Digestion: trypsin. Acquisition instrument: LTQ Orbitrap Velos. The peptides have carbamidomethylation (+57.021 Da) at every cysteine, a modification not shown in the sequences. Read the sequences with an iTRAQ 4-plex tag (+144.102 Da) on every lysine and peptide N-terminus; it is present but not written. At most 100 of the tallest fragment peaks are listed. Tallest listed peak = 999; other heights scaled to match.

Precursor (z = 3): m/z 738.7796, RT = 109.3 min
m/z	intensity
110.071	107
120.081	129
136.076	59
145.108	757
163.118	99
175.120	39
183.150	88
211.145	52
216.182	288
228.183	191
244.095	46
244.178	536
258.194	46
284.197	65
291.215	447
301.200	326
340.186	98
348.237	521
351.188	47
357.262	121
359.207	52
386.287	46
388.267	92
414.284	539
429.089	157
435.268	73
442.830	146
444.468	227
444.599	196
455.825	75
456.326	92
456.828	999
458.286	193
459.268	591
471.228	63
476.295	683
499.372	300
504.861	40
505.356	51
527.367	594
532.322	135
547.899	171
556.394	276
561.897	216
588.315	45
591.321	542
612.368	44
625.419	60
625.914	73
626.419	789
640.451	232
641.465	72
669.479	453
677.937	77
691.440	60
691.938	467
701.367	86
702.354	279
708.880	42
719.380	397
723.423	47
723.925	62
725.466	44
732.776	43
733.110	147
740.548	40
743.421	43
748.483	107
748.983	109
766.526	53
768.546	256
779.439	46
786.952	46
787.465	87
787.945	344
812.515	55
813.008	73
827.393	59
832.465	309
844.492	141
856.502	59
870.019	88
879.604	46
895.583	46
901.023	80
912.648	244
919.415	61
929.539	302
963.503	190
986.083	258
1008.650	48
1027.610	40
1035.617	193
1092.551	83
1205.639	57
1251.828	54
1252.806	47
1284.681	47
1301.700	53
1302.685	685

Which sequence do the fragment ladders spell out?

Neutral precursor mass: 2213.317 Da, from m/z 738.7796 at charge 3+.

The y series goes from the C-terminus, and its starting value is water plus a proton (19.018):
y1 291.215: +272.197 = K(+144.10)
y2 348.237: +57.022 = G
y3 476.295: +128.058 = Q
y4 591.321: +115.026 = D
y5 719.380: +128.059 = Q
y6 832.465: +113.085 = L/I
y7 963.503: +131.038 = M
y8 1092.551: +129.048 = E
y9 1205.639: +113.088 = L/I
y10 1302.685: +97.046 = P
Beyond the last y ion, up to the whole peptide (MH+): 911.64 = residues left unassigned

b series, read from the N-terminus, beginning at a proton (1.007):
b1 244.178: +243.171 = V with the terminal +144.10
b2 357.262: +113.084 = L/I
b3 414.284: +57.022 = G
b4 527.367: +113.083 = L/I
b5 640.451: +113.084 = L/I
b6 912.648: +272.197 = K(+144.10)
b 1251.828: +339.180 = residues left unassigned

Calculated mass 2213.318 Da; matched peptide VLGLIKPLEMLQDQGK. The ladders do not distinguish L from I.

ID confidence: near certain
Peak labels:
y1 +K	291.215
y2 +G	348.237
y3 +Q	476.295
y4 +D	591.321
y5 +Q	719.380
y6 +L	832.465
y7 +M	963.503
y8 +E	1092.551
y9 +L	1205.639
y10 +P	1302.685
y11^2+ +K	787.945
y12^2+ +I	844.492
y13^2+ +L	901.023
y14^2+ +G	929.539
y15^2+ +L	986.083
b1 +V	244.178
b2 +L	357.262
b3 +G	414.284
b4 +L	527.367
b5 +I	640.451
b6 +K	912.648
b6^2+	456.828
b7^2+ +P	505.356
b8^2+ +L	561.897
b9 +E	1251.828
b9^2+	626.419
b10^2+ +M	691.938
b11^2+ +L	748.483
b12^2+ +Q	812.515
b13^2+ +D	870.019
y3-H2O	458.286
y3-NH3	459.268
y5-H2O	701.367
y5-NH3	702.354
y5-H2O^2+	351.188
y10-H2O	1284.681
y11-NH3^2+	779.439
a1	216.182
a3	386.287
a4	499.372
parent-H2O^3+	732.776
parent-NH3^3+	733.110
internal PL-CO	183.150
internal PL	211.145
internal QD	244.095
internal LGL	284.197
internal PLE	340.186
internal PLEM	471.228
internal GLIK	556.394
whole tag	145.108
b11^2+ iso1	748.983